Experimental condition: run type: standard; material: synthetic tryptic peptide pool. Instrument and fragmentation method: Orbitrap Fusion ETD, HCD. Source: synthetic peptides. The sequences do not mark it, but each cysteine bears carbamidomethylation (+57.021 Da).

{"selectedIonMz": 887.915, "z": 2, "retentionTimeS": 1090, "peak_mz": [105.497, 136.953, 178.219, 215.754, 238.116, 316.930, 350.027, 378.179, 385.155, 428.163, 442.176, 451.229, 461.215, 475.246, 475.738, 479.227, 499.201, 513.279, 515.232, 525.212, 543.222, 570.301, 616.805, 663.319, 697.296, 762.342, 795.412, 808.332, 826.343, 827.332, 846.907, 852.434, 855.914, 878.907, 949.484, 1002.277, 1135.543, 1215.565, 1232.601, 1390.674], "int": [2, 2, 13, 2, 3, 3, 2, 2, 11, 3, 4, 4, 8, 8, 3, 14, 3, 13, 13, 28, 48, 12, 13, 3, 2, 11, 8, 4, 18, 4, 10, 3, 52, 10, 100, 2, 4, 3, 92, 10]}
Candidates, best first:
1. [+42.0106]-PGGMGTPGEPGPQGPPGSR: 99%
PTMs: acetylation on the N-terminus; Elemental formula: C74H115N23O26S; Cleavages seen: 10 of 18; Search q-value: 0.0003; Order not fixed by the main ion series: P1-M4, P12-Q13, P15-R19
Peak annotations: y10 (949.484), y13 (1232.601), b6 (543.222), b6-H2O (525.212), b9 (826.343), y5 (513.279), a6 (515.232), y13++ (616.805), y6 (570.301), b4 (385.155), precursor-H2O++ (878.907), y15 (1390.674), y8 (795.412), y10++ (475.246), y12 (1135.543), b5 (442.176), b9-H2O (808.332), y9 (852.434), b8 (697.296)